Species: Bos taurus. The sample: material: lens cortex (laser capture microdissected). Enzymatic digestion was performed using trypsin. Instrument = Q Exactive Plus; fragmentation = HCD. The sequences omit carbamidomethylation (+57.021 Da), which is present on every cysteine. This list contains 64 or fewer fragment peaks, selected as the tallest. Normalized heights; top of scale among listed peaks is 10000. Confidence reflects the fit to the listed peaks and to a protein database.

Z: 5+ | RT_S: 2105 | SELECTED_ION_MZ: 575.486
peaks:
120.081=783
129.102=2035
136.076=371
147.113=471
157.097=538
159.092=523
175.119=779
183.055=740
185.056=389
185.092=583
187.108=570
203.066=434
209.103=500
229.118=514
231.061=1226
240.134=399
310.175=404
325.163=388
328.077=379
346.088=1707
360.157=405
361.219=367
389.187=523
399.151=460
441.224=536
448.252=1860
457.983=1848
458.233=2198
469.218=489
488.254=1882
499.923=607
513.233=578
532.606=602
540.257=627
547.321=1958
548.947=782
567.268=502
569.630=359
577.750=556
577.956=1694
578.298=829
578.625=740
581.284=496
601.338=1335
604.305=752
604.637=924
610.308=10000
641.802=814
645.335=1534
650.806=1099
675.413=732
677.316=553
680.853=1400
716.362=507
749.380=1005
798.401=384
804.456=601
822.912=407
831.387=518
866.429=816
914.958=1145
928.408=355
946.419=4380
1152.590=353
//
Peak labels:
175.119	y1+
361.219	y3+
448.252	y4+
547.321	y5+
675.413	y6+
804.456	y7+
1152.590	y10+
645.335	y11++
680.853	y12++
749.380	y13++
499.923	y13+++
822.912	y14++
548.947	y14+++
866.429	y15++
577.956	y15+++
914.958	y16++
610.308	y16+++
389.187	b3+
488.254	b4+
601.338	b5+
716.362	b6+
831.387	b7+
946.419	b8+
928.408	b8-H2O+
157.097	PS-CO internal
185.092	PS internal
187.108	VS internal
203.066	DD-CO internal
209.103	HA internal
229.118	EV internal
231.061	DD internal
346.088	DDD internal
360.157	MEV internal
469.218	PSFH internal
540.257	PSFHA internal
677.316	PSFHAH internal
120.081	F immonium
136.076	Y immonium
Plausible peptides:
1. KMEVIDDDVPSFHAHGYQEKVSSVR | 0.99
Monoisotopic mass: 2872.3814 Da
Explained intensity: 70%
Cleavages seen: 19 of 24
Observed mass: 2872.394 Da